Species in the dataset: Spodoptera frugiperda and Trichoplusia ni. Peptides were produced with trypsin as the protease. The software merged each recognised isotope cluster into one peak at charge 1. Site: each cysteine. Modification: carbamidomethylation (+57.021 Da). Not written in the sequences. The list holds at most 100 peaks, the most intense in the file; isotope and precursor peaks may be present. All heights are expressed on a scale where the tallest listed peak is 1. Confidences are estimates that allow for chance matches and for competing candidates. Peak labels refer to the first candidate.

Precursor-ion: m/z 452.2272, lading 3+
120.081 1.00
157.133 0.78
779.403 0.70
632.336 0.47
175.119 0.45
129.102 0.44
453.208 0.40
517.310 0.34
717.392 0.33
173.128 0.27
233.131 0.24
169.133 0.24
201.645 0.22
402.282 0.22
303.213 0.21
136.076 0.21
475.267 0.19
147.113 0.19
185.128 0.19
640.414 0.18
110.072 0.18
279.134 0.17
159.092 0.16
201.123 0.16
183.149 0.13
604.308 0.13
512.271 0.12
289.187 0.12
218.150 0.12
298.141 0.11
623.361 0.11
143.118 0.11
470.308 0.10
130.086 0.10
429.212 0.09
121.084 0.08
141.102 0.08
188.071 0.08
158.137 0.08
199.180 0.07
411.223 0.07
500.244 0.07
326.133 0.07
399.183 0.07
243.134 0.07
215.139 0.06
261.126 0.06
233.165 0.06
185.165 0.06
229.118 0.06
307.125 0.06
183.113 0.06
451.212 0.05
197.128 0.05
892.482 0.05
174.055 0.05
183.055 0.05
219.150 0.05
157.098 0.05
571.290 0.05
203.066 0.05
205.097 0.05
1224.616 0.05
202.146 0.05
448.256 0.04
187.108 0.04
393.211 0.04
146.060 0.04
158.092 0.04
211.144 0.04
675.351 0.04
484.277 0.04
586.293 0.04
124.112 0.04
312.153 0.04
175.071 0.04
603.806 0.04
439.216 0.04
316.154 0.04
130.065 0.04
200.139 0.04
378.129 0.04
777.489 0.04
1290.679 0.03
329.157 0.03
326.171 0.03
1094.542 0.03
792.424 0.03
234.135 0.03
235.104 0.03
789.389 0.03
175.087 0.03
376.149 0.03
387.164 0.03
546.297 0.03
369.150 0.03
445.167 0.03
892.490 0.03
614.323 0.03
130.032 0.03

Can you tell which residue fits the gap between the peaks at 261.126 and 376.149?
With a residue mass of 115.027, aspartate (D) matches the gap of 115.023.

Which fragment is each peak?
y1 = 175.119, y2 = 303.213, y3 = 402.282, y3²⁺ = 201.645, y4 = 517.310, y5 = 632.336, y6 = 779.403, y7 = 892.490, y9 = 1094.542, b2 = 261.126, b3 = 376.149, y1-NH3 = 158.092, y5-H2O = 614.323, b2-CH4SO = 197.128, b3-CH4SO = 312.153, b5-CH4SO = 512.271, a2 = 233.131, FDD internal = 378.129, imm. F = 120.081, imm. F isotope = 121.084, y3²⁺ isotope = 202.146, a2 isotope = 234.135

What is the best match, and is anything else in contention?
- M[+15.9949]LDSIFDDVKR, 99%

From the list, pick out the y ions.
y1, y2, y3, y4, y5, y6, y7 and y9.

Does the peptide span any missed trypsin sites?
It contains 1, located after K10.

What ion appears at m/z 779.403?
The ion at m/z 779.403 is y6, corresponding to the last 6 residues (FDDVKR), charge 1+.

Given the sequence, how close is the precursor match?
Error -0.1 ppm vs. calculated m/z 452.2272.